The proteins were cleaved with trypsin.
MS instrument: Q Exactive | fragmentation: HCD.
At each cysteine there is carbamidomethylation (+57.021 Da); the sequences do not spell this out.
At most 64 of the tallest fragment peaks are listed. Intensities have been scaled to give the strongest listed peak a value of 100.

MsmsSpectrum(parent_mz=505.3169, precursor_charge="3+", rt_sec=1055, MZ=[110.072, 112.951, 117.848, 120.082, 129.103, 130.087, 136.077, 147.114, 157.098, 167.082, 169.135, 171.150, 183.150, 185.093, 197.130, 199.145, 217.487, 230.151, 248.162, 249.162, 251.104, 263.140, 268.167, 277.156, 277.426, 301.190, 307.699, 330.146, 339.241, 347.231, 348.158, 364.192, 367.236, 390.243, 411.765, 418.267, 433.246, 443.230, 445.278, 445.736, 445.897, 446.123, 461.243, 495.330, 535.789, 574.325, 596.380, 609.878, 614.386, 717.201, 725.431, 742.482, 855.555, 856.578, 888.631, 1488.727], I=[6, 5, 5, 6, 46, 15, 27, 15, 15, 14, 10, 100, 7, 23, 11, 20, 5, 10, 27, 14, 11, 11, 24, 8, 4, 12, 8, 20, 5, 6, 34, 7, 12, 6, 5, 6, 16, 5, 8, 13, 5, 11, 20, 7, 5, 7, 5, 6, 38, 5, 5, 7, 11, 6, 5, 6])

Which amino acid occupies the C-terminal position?
Lysine, symbol K.

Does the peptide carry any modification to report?
Negative.

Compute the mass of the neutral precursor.
It comes to 1512.929 Da, via (m/z − 1.00728) × 3.

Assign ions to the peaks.
m/z 147.11: y(1)+
m/z 248.16: y(2)+
m/z 347.23: y(3)+
m/z 418.27: y(4)+
m/z 614.39: y(6)+
m/z 307.70: y(6)++
m/z 742.48: y(7)+
m/z 855.56: y(8)+
m/z 609.88: y(11)++
m/z 199.15: b(2)+
m/z 129.10: y(1)-H2O+
m/z 130.09: y(1)-NH3+
m/z 230.15: y(2)-H2O+
m/z 596.38: y(6)-H2O+
m/z 171.15: a(2)+
m/z 268.17: internal PVA
m/z 330.15: internal PSY-H2O
m/z 339.24: internal LKP
m/z 348.16: internal PSY
m/z 367.24: internal PVAV
m/z 390.24: internal YLL
m/z 461.24: internal PSYL
m/z 574.33: internal PSYLL
m/z 136.08: imm(Y)

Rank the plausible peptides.
1. VVPSYLLKPVAVTK (confident)

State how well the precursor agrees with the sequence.
m/z (calc) = 505.3166; error = +0.6 ppm.

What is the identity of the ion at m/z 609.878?
At m/z 609.878: y(11)++, corresponding to the last 11 residues (SYLLKPVAVTK), charge 2+.

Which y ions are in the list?
y1, y2, y3, y4, y6, y7, y8 and y11.